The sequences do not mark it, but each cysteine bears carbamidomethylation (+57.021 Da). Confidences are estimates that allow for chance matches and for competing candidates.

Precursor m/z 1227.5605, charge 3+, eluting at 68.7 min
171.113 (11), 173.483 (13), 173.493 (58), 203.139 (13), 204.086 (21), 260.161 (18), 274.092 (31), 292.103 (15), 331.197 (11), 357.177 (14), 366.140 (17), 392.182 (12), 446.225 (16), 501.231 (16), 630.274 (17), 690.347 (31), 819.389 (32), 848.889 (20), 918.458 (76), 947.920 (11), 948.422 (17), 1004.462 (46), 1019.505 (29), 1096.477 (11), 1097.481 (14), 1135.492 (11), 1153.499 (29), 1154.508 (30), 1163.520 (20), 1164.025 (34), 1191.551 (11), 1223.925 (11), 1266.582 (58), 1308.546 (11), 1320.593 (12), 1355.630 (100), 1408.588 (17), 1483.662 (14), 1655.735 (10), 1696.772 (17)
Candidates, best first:
1) IYEGQVEVTGDEYNVESIDGQPGAFTCYLDAGLA | 90%
PTMs: only the fixed ones | Monoisotopic mass: 3679.6512 Da | Mass error: +2.3 ppm | Matched intensity: 45% | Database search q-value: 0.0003 | Specificity: one end was not made by the enzyme | Residues the ladder does not order: I1-V6, G10-D11, N14-V15, E16-I18, D19-Q21, P22-L29, L33-A34
Peak identities:
  1355.63 y13
  918.46 b8
  819.39 b7
  690.35 b6
  1019.51 b9
  260.16 y3
  1696.77 b15
  446.23 y5
  1483.66 b13
  357.18 internal-QVE
  203.14 y2
  1320.59 b12
  392.18 internal-YLD
  1191.55 b11
  171.11 internal-GL
  331.20 y4
  1655.74 y16

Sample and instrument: Derived from Homo sapiens. Recorded for this sample: strain: SH-SY5Y; material: conditioned culture medium (secretome); genotype: wild type; medium: serum-free RPMI. Protease for the digest: trypsin. Instrument: Orbitrap Fusion, HCD.